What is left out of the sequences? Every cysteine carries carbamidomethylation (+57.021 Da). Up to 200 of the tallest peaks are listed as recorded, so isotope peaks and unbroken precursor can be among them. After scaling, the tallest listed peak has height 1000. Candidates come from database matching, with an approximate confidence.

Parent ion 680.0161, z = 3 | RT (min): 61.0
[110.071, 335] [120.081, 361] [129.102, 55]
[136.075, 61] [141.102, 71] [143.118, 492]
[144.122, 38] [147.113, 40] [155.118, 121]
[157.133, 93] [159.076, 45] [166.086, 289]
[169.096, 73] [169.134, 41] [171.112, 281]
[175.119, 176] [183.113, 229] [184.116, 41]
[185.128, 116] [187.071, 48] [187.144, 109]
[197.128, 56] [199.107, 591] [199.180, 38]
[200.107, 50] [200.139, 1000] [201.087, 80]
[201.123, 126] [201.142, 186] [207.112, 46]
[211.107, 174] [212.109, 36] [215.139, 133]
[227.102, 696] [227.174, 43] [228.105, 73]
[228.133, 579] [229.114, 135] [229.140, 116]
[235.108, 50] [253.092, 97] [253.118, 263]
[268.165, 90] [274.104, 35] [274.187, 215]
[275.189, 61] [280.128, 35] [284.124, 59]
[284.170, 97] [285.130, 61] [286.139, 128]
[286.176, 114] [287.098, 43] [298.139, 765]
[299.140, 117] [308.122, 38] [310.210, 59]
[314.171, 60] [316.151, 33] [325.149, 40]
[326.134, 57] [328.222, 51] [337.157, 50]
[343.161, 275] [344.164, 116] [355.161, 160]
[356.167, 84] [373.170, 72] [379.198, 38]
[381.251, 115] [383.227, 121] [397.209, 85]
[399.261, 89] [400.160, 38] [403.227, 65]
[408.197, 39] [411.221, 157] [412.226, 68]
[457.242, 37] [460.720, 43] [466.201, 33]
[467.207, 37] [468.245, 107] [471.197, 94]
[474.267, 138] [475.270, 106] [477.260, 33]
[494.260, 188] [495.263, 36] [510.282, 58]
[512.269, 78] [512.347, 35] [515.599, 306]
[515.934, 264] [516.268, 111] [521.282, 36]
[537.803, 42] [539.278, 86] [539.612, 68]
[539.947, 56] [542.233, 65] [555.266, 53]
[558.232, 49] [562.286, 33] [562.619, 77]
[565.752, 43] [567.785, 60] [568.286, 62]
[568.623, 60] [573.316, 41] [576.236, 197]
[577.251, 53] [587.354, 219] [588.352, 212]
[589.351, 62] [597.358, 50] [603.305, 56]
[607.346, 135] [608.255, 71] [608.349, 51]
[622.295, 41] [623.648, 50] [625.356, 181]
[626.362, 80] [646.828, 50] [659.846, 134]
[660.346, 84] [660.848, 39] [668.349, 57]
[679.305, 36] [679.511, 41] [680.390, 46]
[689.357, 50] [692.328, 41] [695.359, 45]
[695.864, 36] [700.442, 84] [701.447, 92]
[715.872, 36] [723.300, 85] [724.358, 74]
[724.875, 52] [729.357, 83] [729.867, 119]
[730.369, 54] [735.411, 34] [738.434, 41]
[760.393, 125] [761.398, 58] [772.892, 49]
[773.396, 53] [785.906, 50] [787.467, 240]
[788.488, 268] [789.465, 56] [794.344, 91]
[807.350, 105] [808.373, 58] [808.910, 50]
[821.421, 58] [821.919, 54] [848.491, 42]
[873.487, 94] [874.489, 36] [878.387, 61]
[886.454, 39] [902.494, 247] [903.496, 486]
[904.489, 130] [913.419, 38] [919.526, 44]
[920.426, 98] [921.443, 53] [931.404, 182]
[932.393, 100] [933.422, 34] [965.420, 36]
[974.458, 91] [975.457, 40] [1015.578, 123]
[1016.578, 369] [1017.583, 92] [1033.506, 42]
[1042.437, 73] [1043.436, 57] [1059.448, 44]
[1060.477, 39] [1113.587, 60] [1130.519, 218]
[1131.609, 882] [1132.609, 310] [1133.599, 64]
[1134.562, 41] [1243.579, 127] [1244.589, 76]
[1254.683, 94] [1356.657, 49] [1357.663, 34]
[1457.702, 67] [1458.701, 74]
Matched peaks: y1 +F = 166.086; y2 +S = 253.118; y5 +HDA = 576.236; y6 +F = 723.300; y7 +A = 794.344; y8 +H = 931.404; y8²⁺ = 466.201; y9 +Q = 1059.448; y10²⁺ +A = 565.752; y11 +L = 1243.579; y11²⁺ = 622.295; y12 +L = 1356.657; y13 +T = 1457.702; y13²⁺ = 729.357; y14²⁺ +L = 785.906; y15²⁺ +A = 821.421; b2 +VA = 171.112; b3 +P = 268.165; b4 +E = 397.209; b5 +A = 468.245; y2-H2O = 235.108; y5-H2O = 558.232; y9-NH3 = 1042.437; b4-H2O = 379.198; a2 = 143.118; DAS internal = 274.104; APE-H2O internal = 280.128; ALT internal = 286.176; APE internal = 298.139; LTL-H2O internal = 310.210; EAL internal = 314.171; LTL internal = 328.222; ALTL internal = 399.261; FHD internal = 400.160; AQHA internal = 408.197; PEAL internal = 411.221; AFHD internal = 471.197; PEALT internal = 512.269; PEALTL internal = 625.356; imm. H = 110.071; imm. F = 120.081; a2 iso1 = 144.122; APE internal iso1 = 299.140; PEAL internal iso1 = 412.226; PEALTL internal iso1 = 626.362; y15²⁺ iso1 = 821.919; y9-NH3 iso1 = 1043.436; y11 iso1 = 1244.589; y12 iso1 = 1357.663; y13 iso1 = 1458.701
Potential peptides: {"VAPEALTLLAQHAFHDASF": "99%"}
Chemical formula: C94H140N24O27
Calculated mass: 2037.0320 Da
Error: -2.7 ppm
Share of listed intensity explained: 26%
Bond coverage: 15 of 18
Observed mass: 2037.026 Da
Peptide ends: one end was not made by the enzyme

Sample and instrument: Proteolysis: trypsin. The measurements used Q Exactive as the mass spectrometer and HCD for fragmentation.